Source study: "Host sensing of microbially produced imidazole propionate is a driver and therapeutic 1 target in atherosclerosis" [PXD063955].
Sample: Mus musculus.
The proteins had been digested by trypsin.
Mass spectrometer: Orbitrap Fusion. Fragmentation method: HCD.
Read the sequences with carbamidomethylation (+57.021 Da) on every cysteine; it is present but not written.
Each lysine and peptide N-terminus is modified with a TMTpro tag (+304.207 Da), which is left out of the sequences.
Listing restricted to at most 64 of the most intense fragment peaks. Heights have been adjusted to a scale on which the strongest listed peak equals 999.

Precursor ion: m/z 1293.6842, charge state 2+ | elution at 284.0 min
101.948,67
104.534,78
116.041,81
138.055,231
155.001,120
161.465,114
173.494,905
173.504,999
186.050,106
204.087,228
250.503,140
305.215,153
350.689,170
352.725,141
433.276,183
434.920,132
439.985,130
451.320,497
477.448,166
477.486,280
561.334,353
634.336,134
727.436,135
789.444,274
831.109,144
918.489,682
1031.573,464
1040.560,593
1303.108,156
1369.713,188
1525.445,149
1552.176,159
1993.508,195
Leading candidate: GAQVEEIWSLEPESFEK
Conf.: 99%
PTMs: only the fixed ones
Formula: C105[13C]14H182N22[15N]4O37
Bonds covered: 9 of 16
Protein: Ubiquitin carboxyl-terminal hydrolase isozyme L5 (Uchl5, Q9WUP7)
Measured neutral mass: 2585.354 Da
Order not fixed by the main ion series: G1-A2, V4-E5, S9-E11, P12-S14, F15-E16
Labelled peaks:
451.32,y1 +K
727.44,y3 +FE
1040.56,y6 +PES
1369.71,y9 +SLE
433.28,b2 +GA
561.33,b3 +Q
789.44,b5 +VE
918.49,b6 +E
1031.57,b7 +I
305.22,intact tag